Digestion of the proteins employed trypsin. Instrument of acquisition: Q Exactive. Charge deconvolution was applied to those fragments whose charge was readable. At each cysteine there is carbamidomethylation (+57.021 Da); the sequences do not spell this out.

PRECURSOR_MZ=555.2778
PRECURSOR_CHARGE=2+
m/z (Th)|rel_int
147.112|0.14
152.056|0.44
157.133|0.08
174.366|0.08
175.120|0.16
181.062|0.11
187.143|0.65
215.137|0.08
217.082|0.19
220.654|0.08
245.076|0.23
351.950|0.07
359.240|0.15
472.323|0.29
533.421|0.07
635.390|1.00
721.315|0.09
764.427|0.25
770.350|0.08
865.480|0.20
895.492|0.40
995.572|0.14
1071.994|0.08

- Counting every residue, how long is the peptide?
  Peptide length = 9 residues.

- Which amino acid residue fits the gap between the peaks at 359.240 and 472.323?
  They sit 113.083 apart, and that matches leucine or isoleucine (L/I) (residue mass 113.084).

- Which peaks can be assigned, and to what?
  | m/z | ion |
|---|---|
| 175.120 | y1 |
| 359.240 | y3 |
| 472.323 | y4 |
| 635.390 | y5 |
| 764.427 | y6 |
| 865.480 | y7 |
| 245.076 | b2 |
| 217.082 | a2 |

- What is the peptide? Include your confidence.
  DETEYIALR
Match probability: 99%

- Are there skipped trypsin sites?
  None.